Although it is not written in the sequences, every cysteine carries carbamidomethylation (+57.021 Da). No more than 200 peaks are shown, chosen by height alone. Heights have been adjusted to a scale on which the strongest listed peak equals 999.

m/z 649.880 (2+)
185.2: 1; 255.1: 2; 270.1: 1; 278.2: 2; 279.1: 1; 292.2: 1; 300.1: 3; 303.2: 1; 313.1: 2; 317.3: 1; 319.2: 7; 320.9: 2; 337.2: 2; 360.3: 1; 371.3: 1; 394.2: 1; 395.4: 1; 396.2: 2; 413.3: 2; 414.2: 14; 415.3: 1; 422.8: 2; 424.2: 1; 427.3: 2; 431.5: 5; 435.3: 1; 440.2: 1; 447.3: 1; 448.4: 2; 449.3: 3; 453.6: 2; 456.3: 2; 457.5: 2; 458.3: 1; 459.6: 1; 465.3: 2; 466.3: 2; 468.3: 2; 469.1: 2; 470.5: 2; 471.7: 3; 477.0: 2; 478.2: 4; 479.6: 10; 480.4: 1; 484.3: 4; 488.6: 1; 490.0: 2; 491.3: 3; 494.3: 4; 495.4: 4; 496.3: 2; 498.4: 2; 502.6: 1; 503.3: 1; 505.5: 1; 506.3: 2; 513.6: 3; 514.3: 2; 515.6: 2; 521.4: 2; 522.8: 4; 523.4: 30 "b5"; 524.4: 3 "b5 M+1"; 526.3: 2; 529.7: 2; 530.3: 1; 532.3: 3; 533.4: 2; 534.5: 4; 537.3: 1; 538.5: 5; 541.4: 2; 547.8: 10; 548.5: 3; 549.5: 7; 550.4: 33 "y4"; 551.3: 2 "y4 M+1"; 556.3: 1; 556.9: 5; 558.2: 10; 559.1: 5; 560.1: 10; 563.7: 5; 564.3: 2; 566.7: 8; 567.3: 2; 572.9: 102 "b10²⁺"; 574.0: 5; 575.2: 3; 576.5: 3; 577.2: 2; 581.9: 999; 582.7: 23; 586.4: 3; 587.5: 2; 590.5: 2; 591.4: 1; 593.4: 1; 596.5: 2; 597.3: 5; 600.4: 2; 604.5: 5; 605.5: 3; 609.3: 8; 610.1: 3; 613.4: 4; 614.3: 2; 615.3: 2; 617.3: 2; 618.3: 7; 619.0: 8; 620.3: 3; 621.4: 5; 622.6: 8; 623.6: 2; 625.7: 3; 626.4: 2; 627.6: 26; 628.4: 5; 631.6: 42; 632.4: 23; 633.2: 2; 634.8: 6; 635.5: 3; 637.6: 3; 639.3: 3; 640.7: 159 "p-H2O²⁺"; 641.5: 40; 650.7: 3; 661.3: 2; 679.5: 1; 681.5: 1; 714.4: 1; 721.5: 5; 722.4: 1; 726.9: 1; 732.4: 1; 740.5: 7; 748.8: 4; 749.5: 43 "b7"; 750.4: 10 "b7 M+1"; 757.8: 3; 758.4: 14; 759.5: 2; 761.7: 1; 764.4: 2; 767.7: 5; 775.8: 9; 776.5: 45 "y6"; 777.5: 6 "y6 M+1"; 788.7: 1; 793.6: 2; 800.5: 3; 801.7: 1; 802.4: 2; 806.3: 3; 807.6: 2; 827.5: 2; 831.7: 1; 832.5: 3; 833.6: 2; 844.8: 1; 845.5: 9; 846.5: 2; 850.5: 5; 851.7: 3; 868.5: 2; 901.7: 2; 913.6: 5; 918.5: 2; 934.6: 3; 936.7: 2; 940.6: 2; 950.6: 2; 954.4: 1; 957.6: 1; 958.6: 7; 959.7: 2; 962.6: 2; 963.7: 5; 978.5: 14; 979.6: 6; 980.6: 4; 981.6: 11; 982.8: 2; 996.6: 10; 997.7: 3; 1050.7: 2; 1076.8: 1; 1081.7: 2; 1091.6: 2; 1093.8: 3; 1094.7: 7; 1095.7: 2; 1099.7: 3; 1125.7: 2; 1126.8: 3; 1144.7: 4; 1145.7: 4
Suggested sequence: SVIGR[+10.0083]PETQR[+10.0083]K[+8.0142]
Conf.: 0.80
Alternative assignments: none of these (prob. 0.20)

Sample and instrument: The sample material stems from Staphylococcus aureus subsp. aureus str. Newman. The peptides come from proteins digested with trypsin. The spectra were recorded with CID fragmentation. Fragment m/z values are accurate only to about 0.5.